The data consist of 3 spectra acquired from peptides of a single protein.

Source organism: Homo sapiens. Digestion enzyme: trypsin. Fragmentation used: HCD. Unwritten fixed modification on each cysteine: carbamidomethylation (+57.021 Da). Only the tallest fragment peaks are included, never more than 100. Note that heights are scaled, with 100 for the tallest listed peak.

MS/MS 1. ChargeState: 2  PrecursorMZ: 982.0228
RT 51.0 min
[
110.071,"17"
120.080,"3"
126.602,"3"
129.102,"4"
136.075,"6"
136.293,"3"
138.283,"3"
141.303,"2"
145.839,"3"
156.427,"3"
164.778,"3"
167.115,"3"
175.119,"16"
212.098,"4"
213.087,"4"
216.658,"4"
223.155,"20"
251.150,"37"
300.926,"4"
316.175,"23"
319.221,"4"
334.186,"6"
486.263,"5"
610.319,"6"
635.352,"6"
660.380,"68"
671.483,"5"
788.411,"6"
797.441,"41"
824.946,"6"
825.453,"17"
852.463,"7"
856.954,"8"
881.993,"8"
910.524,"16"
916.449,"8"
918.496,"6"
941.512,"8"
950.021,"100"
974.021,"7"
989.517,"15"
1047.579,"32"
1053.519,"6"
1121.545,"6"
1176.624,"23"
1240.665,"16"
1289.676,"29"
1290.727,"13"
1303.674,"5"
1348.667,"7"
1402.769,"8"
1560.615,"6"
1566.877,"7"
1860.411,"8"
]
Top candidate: HLM(ox)YLLEHLHPFLQR
Confidence: very strong
Fragment annotation:
| m/z | ion |
|---|---|
| 175.119 | y1 |
| 660.380 | y5 |
| 797.441 | y6 |
| 910.524 | y7 |
| 1047.579 | y8 |
| 1176.624 | y9 |
| 856.954 | y13 2+ |
| 251.150 | b2 |
| 916.449 | b7 |
| 1053.519 | b8 |
| 1303.674 | b10 |
| 824.946 | y13-CH4SO 2+ |
| 334.186 | b3-CH4SO |
| 852.463 | b7-CH4SO |
| 989.517 | b8-CH4SO |
| 223.155 | a2 |
| 950.021 | prec-CH4SO 2+ |
| 110.071 | imm H |
| 120.080 | imm F |
| 136.075 | imm Y |

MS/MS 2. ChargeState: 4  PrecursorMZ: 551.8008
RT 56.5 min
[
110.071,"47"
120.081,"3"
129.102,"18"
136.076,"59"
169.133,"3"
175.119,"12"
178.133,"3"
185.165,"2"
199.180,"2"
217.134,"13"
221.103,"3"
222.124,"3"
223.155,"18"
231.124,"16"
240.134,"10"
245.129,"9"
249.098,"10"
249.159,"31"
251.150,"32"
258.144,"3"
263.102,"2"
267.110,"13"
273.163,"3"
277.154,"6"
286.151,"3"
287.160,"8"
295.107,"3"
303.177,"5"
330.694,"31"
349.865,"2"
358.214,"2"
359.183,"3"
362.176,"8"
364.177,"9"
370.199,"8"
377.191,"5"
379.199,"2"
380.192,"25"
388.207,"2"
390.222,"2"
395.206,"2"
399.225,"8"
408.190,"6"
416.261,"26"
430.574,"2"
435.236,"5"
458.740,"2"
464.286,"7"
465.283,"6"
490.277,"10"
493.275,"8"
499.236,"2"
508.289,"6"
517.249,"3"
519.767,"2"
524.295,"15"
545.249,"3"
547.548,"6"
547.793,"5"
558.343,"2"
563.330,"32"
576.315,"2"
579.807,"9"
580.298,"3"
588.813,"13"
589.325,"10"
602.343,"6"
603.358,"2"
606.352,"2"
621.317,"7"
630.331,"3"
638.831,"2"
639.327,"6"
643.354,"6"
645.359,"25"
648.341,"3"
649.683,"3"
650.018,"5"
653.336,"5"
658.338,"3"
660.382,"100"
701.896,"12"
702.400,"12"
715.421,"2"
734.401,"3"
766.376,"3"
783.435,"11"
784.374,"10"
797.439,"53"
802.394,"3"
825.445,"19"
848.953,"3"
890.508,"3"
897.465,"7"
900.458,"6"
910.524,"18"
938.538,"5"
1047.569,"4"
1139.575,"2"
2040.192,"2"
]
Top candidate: EKHLMYLLEHLHPFLQR
Confidence: very strong
Fragment annotation:
| m/z | ion |
|---|---|
| 175.119 | y1 |
| 303.177 | y2 |
| 416.261 | y3 |
| 563.330 | y4 |
| 660.382 | y5 |
| 330.694 | y5 2+ |
| 797.439 | y6 |
| 399.225 | y6 2+ |
| 910.524 | y7 |
| 524.295 | y8 2+ |
| 349.865 | y8 3+ |
| 588.813 | y9 2+ |
| 645.359 | y10 2+ |
| 430.574 | y10 3+ |
| 701.896 | y11 2+ |
| 783.435 | y12 2+ |
| 848.953 | y13 2+ |
| 649.683 | y15 3+ |
| 258.144 | b2 |
| 395.206 | b3 |
| 508.289 | b4 |
| 639.327 | b5 |
| 802.394 | b6 |
| 286.151 | y2-NH3 |
| 643.354 | y5-NH3 |
| 579.807 | y9-H2O 2+ |
| 580.298 | y9-NH3 2+ |
| 240.134 | b2-H2O |
| 377.191 | b3-H2O |
| 490.277 | b4-H2O |
| 621.317 | b5-H2O |
| 784.374 | b6-H2O |
| 897.465 | b7-H2O |
| 638.831 | b10-H2O 2+ |
| 547.548 | prec-NH3 4+ |
| 217.134 | internal-PF-CO |
| 223.155 | internal-HL-CO |
| 245.129 | internal-PF |
| 249.098 | internal-EH-H2O |
| 249.159 | internal-YL-CO |
| 251.150 | internal-HL |
| 267.110 | internal-EH |
| 277.154 | internal-YL |
| 358.214 | internal-PFL |
| 380.192 | internal-LEH |
| 388.207 | internal-HLH |
| 493.275 | internal-LLEH |
| 517.249 | internal-EHLH |
| 545.249 | internal-HLMY |
| 110.071 | imm H |
| 120.081 | imm F |
| 136.076 | imm Y |
| 547.793 | prec-NH3 4+ iso1 |
| 650.018 | y15 3+ iso1 |
| 702.400 | y11 2+ iso1 |

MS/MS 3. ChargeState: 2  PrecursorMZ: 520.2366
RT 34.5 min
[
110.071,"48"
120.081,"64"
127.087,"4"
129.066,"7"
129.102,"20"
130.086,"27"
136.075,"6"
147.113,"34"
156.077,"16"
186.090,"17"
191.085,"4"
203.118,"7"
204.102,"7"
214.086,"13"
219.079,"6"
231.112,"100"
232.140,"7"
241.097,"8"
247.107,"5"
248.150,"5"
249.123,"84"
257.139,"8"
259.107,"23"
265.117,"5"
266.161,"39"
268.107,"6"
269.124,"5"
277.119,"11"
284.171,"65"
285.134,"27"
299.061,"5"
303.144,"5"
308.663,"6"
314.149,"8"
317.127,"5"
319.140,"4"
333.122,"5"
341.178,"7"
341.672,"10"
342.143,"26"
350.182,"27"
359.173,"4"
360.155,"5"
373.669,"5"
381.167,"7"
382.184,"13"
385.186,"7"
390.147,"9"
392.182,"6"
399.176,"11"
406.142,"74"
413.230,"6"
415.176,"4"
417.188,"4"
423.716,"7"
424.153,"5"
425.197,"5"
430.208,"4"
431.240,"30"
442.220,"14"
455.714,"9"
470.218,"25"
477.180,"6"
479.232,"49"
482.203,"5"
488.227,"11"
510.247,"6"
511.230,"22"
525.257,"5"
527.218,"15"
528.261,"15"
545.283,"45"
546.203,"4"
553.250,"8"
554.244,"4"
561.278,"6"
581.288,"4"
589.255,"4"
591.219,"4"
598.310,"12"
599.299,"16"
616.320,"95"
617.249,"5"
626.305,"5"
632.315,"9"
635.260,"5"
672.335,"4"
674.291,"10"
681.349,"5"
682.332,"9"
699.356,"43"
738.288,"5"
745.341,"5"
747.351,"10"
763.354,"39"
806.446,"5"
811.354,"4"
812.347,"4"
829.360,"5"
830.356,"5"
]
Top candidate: EFM(ox)ANFHK
Confidence: very strong
Fragment annotation:
| m/z | ion |
|---|---|
| 147.113 | y1 |
| 284.171 | y2 |
| 431.240 | y3 |
| 545.283 | y4 |
| 616.320 | y5 |
| 308.663 | y5 2+ |
| 763.354 | y6 |
| 382.184 | y6 2+ |
| 455.714 | y7 2+ |
| 277.119 | b2 |
| 424.153 | b3 |
| 129.102 | y1-H2O |
| 130.086 | y1-NH3 |
| 266.161 | y2-H2O |
| 413.230 | y3-H2O |
| 528.261 | y4-NH3 |
| 599.299 | y5-NH3 |
| 699.356 | y6-CH4SO |
| 350.182 | y6-CH4SO 2+ |
| 373.669 | y6-NH3 2+ |
| 423.716 | y7-CH4SO 2+ |
| 259.107 | b2-H2O |
| 360.155 | b3-CH4SO |
| 406.142 | b3-H2O |
| 477.180 | b4-H2O |
| 591.219 | b5-H2O |
| 738.288 | b6-H2O |
| 829.360 | b7-CH4SO |
| 249.123 | a2 |
| 511.230 | prec-H2O 2+ |
| 191.085 | internal-M(ox)A-CO |
| 219.079 | internal-M(ox)A |
| 257.139 | internal-FH-CO |
| 285.134 | internal-FH |
| 333.122 | internal-M(ox)AN |
| 399.176 | internal-NFH |
| 470.218 | internal-ANFH |
| 110.071 | imm H |
| 120.081 | imm F |
| 830.356 | b7-CH4SO iso1 |

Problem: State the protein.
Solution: Beta-1,4-galactosyltransferase 4 (B4GALT4, O60513).

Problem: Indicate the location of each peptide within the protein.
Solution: EFMANFHK (46-53), EKHLMYLLEHLHPFLQR (134-150), HLMYLLEHLHPFLQR (136-150).

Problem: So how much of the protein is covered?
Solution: 25 of its 344 residues (7%).